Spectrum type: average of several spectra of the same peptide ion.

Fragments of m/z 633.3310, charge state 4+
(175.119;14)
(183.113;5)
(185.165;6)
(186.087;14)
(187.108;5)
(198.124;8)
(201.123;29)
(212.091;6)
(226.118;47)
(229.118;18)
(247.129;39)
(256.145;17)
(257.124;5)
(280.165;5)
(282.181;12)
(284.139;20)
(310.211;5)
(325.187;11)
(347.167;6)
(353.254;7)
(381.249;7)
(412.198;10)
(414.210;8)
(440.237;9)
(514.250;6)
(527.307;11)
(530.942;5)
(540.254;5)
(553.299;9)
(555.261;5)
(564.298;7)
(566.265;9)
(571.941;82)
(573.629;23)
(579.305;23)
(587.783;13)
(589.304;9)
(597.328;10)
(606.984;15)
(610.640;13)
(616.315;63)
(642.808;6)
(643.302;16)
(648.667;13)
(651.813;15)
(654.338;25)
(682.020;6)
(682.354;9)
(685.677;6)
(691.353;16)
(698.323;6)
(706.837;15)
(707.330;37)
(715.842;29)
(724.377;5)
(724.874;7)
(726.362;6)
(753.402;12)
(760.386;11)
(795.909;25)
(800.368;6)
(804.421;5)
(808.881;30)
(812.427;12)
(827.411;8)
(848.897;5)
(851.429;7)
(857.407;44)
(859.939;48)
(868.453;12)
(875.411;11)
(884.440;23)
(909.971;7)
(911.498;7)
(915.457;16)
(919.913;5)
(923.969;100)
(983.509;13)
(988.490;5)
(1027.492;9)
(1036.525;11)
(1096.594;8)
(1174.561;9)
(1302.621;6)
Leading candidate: QC(ger)KANPWQQFAETHNKGDR, 99%
Modifications: geranylgeranylation on C2
Backbone bonds with an ion: 11 of 18
Protein's organism: Escherichia coli
Peak assignments: 571.941 (y14+++); 857.407 (y14++); 707.330 (y12-NH3++); 808.881 (y13++); 715.842 (y12++); 643.302 (y11-NH3++); 651.813 (y11++); 706.837 (y12-H2O++); 175.119 (y1+); 587.783 (y10++); 412.198 (internal PWQ); 1027.492 (y9+); 589.304 (y5+); 1174.561 (y10+); 414.210 (y7++); 827.411 (y7+); 726.362 (y6+); 642.808 (y11-H2O++); 514.250 (y9++); 800.368 (y13-NH3++); 1302.621 (y11+); 347.167 (y3+); 848.897 (y14-NH3++); 540.254 (internal PWQQ)

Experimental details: The biological source of the sample is Escherichia coli. Precursors were fragmented using HCD.